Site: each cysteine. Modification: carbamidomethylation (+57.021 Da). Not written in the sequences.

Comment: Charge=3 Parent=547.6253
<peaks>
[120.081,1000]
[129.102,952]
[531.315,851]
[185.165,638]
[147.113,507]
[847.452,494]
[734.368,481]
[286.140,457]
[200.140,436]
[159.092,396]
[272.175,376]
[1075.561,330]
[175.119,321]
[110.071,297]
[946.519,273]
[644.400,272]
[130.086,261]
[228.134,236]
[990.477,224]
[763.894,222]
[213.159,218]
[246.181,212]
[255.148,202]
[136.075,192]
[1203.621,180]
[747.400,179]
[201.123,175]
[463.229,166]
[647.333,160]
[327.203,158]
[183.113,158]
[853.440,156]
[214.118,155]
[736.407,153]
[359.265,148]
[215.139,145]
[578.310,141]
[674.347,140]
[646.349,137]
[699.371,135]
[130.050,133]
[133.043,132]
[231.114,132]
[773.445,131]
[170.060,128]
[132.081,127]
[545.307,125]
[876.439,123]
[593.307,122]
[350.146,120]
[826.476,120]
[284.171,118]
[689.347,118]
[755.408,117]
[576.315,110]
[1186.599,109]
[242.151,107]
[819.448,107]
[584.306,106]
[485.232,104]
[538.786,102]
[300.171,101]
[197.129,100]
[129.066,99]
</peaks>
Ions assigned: H immonium (110.07), Y immonium (136.08), y1 (175.12), a2 (200.14), b2 (228.13), b5 (584.31), y12 2+ (763.89), y9 (1186.60)
Interpretation: NILNEYHQVVQQR - 50%; IEDRIPELEQLER at M+1 - 25%
The evidence is split between these peptides.
Likely interfering peptide: IVNLQEVLSENEKK (3+, m/z 548.31): y1 (147.11), b2 (213.16), b3 (327.20), y5 (647.33), y6 (734.37), y7 (847.45), y8 (946.52), y9 (1075.56), y10 (1203.62)

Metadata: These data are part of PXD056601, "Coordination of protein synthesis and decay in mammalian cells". The biological material was derived from Mus musculus. The study asks how changes in global protein synthesis rates alter protein degradation and dilution rates in mammalian cells. It combines live-cell imaging and modelling with label-free proteomics of mouse fibroblasts (NIH/3T3) and mouse embryonic stem cells (CGR8) treated with cycloheximide or DMSO vehicle. The proteins were cleaved with trypsin. These are HCD spectra acquired on Orbitrap Exploris 480.